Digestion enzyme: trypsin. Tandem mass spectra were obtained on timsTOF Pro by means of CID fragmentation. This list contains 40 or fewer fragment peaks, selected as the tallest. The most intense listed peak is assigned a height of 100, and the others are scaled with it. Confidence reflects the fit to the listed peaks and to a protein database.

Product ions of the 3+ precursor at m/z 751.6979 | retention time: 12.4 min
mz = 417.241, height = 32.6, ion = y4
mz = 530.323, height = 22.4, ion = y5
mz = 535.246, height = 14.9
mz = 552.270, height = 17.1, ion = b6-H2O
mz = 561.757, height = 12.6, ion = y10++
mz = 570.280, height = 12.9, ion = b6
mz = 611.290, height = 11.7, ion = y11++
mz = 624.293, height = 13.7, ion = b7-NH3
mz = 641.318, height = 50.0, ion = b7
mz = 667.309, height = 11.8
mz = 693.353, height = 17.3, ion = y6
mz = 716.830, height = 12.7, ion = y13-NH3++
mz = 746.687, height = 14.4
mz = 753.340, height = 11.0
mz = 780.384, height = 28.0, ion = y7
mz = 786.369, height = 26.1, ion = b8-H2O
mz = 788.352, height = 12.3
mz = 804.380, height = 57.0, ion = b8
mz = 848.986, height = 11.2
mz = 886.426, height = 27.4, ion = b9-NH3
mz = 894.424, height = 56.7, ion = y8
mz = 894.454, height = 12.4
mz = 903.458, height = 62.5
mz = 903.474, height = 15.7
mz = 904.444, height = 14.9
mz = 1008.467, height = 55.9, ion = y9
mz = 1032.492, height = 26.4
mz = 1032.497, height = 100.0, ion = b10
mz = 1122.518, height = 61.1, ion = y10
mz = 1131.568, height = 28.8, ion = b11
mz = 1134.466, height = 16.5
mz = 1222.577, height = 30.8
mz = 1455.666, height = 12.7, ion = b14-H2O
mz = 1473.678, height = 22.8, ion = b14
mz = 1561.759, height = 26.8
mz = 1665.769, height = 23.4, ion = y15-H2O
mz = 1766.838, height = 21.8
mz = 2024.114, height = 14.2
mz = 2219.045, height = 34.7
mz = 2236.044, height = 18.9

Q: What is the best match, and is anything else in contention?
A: QGPTSVAYVEVNNNSM(+31.99)LNVGK
Match confidence: high, 90%

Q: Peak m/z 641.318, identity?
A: m/z 641.318 is identified as b7, representing the first 7 residues (QGPTSVA), charge 1+.

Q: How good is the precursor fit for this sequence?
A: -1.1 ppm, based on a calculated m/z of 751.6987.

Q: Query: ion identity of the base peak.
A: The peak at m/z 1032.497 comes from b10, that is, the first 10 residues (QGPTSVAYVE), charge 1+.